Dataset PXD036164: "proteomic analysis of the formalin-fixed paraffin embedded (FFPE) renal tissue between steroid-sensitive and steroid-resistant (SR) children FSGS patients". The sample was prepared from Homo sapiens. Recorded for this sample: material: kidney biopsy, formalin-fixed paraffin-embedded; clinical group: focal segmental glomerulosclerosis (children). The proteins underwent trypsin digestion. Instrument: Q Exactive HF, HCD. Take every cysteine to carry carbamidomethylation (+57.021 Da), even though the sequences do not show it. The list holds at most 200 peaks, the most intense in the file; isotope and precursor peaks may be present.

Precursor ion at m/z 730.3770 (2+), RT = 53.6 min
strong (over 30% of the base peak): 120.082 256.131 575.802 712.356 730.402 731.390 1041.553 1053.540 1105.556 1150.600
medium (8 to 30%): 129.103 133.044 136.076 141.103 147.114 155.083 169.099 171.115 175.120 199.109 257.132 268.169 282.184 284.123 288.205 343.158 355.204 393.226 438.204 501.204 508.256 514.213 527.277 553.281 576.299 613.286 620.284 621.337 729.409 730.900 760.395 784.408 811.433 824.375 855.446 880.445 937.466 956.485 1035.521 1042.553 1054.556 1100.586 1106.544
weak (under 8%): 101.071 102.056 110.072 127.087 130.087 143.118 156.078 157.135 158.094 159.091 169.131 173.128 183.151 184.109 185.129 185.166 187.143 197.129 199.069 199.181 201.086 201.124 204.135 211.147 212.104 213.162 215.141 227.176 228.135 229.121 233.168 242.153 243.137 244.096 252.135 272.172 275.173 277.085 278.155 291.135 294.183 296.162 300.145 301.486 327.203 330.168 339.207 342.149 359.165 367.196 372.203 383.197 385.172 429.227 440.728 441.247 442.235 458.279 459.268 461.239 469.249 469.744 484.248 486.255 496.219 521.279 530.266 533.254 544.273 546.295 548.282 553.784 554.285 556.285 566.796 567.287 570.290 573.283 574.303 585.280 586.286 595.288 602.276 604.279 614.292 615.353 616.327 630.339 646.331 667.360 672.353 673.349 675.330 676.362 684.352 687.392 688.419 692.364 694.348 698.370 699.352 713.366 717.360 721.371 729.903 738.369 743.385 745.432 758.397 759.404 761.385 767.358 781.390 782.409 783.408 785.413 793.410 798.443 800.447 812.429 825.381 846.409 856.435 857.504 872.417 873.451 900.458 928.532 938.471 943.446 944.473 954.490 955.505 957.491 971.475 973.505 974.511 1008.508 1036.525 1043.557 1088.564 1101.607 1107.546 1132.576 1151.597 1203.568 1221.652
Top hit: (fo)-AVGVPALGFSPM(ox)NR, moderate, 75% or (fo)-AVGVPALGFSP(ox)MNR, very low, 15%
From protein: Aminoacylase-1 (ACY1, Q03154); Measured neutral mass: 1458.739 Da
Peak identities for the first candidate:
mz,ion
120.082,Imm-F
158.094,y1-NH3
171.115,a2
175.120,y1
199.109,b2
228.135,a3
242.153,int(ALG)
256.131,b3
257.132,b3+i
268.169,int(VPA)
282.184,int(PAL)
327.203,a4
339.207,int(PALG)
355.204,b4
372.203,y3-CH4SO
521.279,y10-CH4SO²⁺
533.254,y4
544.273,y10-H2O²⁺
553.281,y10²⁺
553.784,y10²⁺+i
554.285,y10²⁺+2i
556.285,y5-CH4SO
602.276,y5-H2O
620.284,y5
672.353,y13-NH3²⁺
721.371,prec-H2O²⁺
767.358,y6
824.375,y7
825.381,y7+i
937.466,y8
938.471,y8+i
1008.508,y9
1041.553,y10-CH4SO
1042.553,y10-CH4SO+i
1043.557,y10-CH4SO+2i
1105.556,y10